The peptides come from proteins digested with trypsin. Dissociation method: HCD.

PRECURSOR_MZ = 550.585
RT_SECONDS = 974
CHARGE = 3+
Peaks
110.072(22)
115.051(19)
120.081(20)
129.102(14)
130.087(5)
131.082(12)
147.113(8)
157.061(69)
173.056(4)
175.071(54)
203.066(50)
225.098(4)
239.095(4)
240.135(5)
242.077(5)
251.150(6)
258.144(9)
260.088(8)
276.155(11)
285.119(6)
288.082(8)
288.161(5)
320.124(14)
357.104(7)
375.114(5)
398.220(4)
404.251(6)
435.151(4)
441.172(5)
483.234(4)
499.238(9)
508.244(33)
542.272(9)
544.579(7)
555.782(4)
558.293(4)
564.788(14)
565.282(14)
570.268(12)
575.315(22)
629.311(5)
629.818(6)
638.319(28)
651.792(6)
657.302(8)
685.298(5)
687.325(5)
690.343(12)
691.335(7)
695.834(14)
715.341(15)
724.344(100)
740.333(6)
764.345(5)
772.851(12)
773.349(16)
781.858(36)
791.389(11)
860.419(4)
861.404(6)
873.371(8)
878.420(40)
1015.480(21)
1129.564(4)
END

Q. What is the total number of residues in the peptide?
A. Length: 15 residues.

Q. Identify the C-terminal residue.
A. K = lysine.

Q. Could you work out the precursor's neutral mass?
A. Result 1648.733 Da; calc: (m/z − 1.00728) × 3.

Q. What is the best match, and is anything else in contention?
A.
- SDGDFLHSTN[Deamidated]GNKEK, 99%

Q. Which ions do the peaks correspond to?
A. imm(H) at 110.072; imm(F) at 120.081; y(1)-H2O at 129.102; y(1)-NH3 at 130.087; y(1) at 147.113; int DG at 173.056; a(2) at 175.071; b(2) at 203.066; int HS at 225.098; b(3)-H2O at 242.077; int LH at 251.150; y(2)-H2O at 258.144; b(3) at 260.088; y(2) at 276.155; int DGD at 288.082; y(5)++ at 288.161; int GDF at 320.124; b(4)-H2O at 357.104; b(4) at 375.114; int FLH at 398.220; y(3) at 404.251; int DGDF at 435.151; int HSTN[Deamidated] at 441.172; y(13)+++ at 483.234; y(9)-H2O++ at 499.238; y(9)++ at 508.244; prec-H2O+++ at 544.579; y(10)-H2O++ at 555.782; y(5)-NH3 at 558.293; y(10)++ at 564.788; y(5) at 575.315; y(11)-H2O++ at 629.311; y(11)++ at 638.319; y(12)-NH3++ at 687.325; y(6) at 690.343; y(12)++ at 695.834; y(13)-H2O++ at 715.341; y(13)++ at 724.344; y(14)-H2O++ at 772.851; y(14)-NH3++ at 773.349; y(14)++ at 781.858; y(7) at 791.389; y(8) at 878.420; y(9) at 1015.480